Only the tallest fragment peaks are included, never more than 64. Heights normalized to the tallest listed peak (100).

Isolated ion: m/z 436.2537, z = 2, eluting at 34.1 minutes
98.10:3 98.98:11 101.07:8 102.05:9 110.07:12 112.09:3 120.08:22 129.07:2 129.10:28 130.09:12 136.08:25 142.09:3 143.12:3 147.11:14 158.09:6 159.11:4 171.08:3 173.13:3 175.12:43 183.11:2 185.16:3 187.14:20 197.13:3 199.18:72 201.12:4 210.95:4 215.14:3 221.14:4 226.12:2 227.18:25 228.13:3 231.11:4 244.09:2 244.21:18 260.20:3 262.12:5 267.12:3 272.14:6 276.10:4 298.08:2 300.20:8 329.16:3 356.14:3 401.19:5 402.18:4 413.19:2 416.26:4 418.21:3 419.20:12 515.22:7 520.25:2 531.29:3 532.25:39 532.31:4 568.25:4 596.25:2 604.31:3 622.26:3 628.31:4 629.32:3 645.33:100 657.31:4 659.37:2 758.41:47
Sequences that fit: {"ILINNER": "almost certain"}
Mods: none
Molecular formula: C37H66N12O12
Theoretical neutral mass: 870.4923 Da
Mass error: +0.6 ppm
Matched intensity: 53%
Bond coverage: 4 of 6
Source protein: TPR1-like CTLH-containing domain-containing protein (EHI_138520, C4M3J4)
Position in protein: 168-174
Order not fixed by the main ion series: N4-E6
Fragment ions: {"102.05": "imm(E)", "112.09": "imm(R-17)", "158.09": "y1-17", "175.12": "y1", "199.18": "a2", "227.18": "b2", "228.13": "IN internal", "244.09": "NE internal", "515.22": "y4-17", "532.25": "y4", "628.31": "y5-17", "645.33": "y5", "758.41": "y6"}

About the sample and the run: In terms of species, the sample is from Entamoeba histolytica HM-1:IMSS. Recorded for this sample: strain: HM-1:IMSS; material: trophozoites; genotype: HA-EhRacM overexpression; treatment: DSP crosslinking; medium: BIS medium; extract: anti-HA co-immunoprecipitation eluate. Proteins were proteolysed with trypsin. The instrument used was Orbitrap Fusion Lumos.